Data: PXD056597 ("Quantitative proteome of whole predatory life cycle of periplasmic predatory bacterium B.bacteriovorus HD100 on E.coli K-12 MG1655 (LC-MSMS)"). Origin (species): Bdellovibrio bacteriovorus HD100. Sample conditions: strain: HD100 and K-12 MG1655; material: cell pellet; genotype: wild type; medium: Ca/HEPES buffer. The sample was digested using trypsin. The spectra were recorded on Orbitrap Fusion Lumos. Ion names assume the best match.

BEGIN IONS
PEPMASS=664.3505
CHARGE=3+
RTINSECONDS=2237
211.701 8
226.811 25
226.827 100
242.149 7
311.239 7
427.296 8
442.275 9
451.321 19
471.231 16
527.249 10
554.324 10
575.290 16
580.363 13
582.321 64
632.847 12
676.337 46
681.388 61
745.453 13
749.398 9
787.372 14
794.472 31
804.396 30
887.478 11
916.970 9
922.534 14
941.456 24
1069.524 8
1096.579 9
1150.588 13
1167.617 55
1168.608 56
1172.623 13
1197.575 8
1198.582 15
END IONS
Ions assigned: y5 = 575.290 | y6 = 676.337 | y7 = 804.396 | y8 = 941.456 | y8^2 = 471.231 | y9 = 1069.524 | y10 = 1197.575 | b2 = 582.321 | b3 = 681.388 | b4 = 794.472 | b5 = 922.534 | y7-NH3 = 787.372 | a2 = 554.324 | internal LQ = 242.149
Matches:
#1 (+304.21)-NYVLQQHQTAQNSR (prob. 99%)
Matched intensity: 46% | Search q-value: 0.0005 | Neutral mass: 1990.030 Da | Order not fixed by the main ion series: N1-Y2, A10-R14